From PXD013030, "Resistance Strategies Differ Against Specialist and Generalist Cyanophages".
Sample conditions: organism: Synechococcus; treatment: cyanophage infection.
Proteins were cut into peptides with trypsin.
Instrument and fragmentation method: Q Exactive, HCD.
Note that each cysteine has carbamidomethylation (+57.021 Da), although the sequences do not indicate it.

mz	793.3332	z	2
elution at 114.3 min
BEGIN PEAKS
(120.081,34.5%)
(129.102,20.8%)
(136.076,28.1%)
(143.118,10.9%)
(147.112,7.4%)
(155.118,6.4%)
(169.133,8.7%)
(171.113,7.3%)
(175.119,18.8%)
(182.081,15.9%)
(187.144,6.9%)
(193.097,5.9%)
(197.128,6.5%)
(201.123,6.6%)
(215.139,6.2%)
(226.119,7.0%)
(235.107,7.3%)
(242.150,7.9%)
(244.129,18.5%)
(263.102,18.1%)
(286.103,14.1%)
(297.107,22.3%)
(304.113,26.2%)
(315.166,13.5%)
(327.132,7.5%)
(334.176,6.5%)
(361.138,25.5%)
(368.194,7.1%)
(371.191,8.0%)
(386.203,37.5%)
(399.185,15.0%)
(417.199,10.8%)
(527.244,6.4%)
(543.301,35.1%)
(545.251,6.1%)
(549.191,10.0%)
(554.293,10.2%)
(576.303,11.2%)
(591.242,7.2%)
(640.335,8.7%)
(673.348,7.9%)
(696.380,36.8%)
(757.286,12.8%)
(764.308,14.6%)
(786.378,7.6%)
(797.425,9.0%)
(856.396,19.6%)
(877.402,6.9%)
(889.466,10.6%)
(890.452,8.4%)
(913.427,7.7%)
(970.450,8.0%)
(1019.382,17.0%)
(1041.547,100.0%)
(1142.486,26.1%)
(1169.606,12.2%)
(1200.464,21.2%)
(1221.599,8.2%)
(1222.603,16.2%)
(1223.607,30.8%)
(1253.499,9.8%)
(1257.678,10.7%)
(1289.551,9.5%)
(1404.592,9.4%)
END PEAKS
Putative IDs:
  KDAAPAGGGMGGGDFDY: high, 99%
PTMs: none; Monoisotopic mass: 1584.6515 Da; Bond coverage: 10 of 16; Precursor neutral mass: 1584.652 Da; Residues the ladder does not order: K1-D2, P5-A6, G7-M10, G13-D14
Annotation: 120.081 = imm(F); 136.076 = imm(Y); 182.081 = y1; 226.119 = b2-H2O; 244.129 = b2; 297.107 = y2; 315.166 = b3; 368.194 = b4-H2O; 386.203 = b4; 554.293 = b6; 856.396 = b10; 913.427 = b11; 970.450 = b12; 1142.486 = b14; 1200.464 = y13; 1253.499 = y14-H2O; 1289.551 = b15; 1404.592 = b16
Further peaks fit a co-eluting peptide: SDTIQPFTPGGAPAAR (2+), giving 175.119 = y1; 304.113 = b3; 417.199 = b4; 696.380 = y8; 797.425 = y9; 1041.547 = y11; 1169.606 = y12